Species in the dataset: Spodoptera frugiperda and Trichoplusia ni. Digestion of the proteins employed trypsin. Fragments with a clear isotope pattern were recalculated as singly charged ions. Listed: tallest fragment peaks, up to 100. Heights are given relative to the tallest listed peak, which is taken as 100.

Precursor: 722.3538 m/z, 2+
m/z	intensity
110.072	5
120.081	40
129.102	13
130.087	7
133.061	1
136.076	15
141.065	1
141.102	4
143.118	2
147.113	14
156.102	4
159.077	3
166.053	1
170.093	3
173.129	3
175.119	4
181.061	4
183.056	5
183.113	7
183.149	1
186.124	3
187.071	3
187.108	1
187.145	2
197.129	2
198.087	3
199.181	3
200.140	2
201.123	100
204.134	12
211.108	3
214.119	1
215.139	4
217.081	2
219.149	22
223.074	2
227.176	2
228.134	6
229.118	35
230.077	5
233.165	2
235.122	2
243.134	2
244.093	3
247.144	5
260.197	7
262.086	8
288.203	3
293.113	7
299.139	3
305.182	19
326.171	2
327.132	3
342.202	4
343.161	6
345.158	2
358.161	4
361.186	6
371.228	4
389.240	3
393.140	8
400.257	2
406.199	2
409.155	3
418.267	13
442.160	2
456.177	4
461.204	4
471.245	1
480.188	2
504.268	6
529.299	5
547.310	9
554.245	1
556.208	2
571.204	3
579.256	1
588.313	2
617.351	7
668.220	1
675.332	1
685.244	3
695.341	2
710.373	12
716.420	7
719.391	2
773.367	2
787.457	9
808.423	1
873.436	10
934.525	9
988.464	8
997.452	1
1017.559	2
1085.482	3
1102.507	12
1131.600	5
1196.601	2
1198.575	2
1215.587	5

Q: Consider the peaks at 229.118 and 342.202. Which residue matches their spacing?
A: The spacing comes out at 113.084. That corresponds to leucine or isoleucine (L/I), residue mass 113.084.

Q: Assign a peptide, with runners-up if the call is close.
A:
  DILNDYYELTGK (very strong, 99%)

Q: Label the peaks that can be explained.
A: 129.10 = y(1)-H2O, 130.09 = y(1)-NH3, 136.08 = imm. Y, 141.07 = internal-TG-H2O, 147.11 = y(1), 159.08 = internal-TG, 186.12 = y(2)-H2O, 187.11 = y(2)-NH3, 187.15 = internal-LT-CO, 197.13 = internal-LT-H2O, 199.18 = internal-IL-CO, 200.14 = internal-LN-CO, 201.12 = a(2), 204.13 = y(2), 211.11 = b(2)-H2O, 215.14 = internal-LT, 227.18 = internal-IL, 228.13 = internal-LN, 229.12 = b(2), 230.08 = internal-ND, 243.13 = internal-EL, 293.11 = internal-YE, 299.14 = internal-YY-CO, 305.18 = y(3), 327.13 = internal-YY, 342.20 = b(3), 343.16 = internal-LND, 393.14 = internal-NDY, 400.26 = y(4)-H2O, 406.20 = internal-YEL, 418.27 = y(4), 442.16 = internal-DYY, 456.18 = internal-YYE, 529.30 = y(5)-H2O, 547.31 = y(5), 554.25 = b(5)-NH3, 556.21 = internal-NDYY, 571.20 = internal-DYYE, 710.37 = y(6), 873.44 = y(7), 988.46 = y(8), 1085.48 = y(9)-NH3, 1102.51 = y(9), 1215.59 = y(10)

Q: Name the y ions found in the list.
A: y1, y2, y3, y4, y5, y6, y7, y8, y9 and y10.

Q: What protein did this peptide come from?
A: SFRICE_010901 (SFRICE_010901, A0A2H1VS26, Spodoptera frugiperda), residues 240 to 251; the same sequence is also encoded elsewhere (other genes: 1).

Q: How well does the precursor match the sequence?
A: +0.1 ppm, based on a calculated m/z of 722.3537.